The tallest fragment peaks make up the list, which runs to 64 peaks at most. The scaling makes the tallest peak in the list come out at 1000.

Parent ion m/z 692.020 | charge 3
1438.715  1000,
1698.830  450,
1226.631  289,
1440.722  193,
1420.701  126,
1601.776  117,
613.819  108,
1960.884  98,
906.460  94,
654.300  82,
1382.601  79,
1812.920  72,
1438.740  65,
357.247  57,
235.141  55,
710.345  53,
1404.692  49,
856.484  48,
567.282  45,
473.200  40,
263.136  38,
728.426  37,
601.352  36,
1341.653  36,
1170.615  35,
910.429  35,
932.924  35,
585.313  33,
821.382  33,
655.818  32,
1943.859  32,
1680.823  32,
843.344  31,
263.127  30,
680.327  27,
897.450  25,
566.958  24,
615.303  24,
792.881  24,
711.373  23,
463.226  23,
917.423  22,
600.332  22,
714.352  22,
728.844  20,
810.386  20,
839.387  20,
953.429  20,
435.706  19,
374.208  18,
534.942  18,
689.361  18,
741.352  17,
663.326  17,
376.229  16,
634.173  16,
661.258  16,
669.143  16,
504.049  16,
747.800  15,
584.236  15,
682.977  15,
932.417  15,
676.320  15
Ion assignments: y(3) = 357.25, y(5) = 600.33, y(6) = 728.43, y(7) = 856.48, y(10)^2+ = 585.31, y(11) = 1226.63, y(11)^2+ = 613.82, y(12) = 1341.65, y(13) = 1438.72, y(14) = 1601.78, y(15) = 1698.83, y(16)^2+ = 906.46, b(2) = 263.14, y(13)-18 = 1420.70, y(14)-17^2+ = 792.88, y(15)-18 = 1680.82, y(16)-18^2+ = 897.45, b(13)-18^2+ = 728.84, a(2) = 235.14, IPY internal = 374.21, PYPD internal = 473.20
Peptide candidates:
1) YVIPYPDGPTDQKNEPLK (0.99)
Mods: none
Formula: C95H144N22O30
Calculated monoisotopic mass: 2073.0419 Da
Protein match: Alpha-2-macroglobulin-like (LOC115206174, A0A673Y1I8)
Residues: 664-681
Measured neutral mass: 2073.038 Da
Stretches of unproven order: Y1-V2, P9-D11, N14-E15, P16-K18

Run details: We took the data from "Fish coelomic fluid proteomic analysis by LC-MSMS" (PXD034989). Protein digestion was performed with trypsin. Data were collected on timsTOF Pro.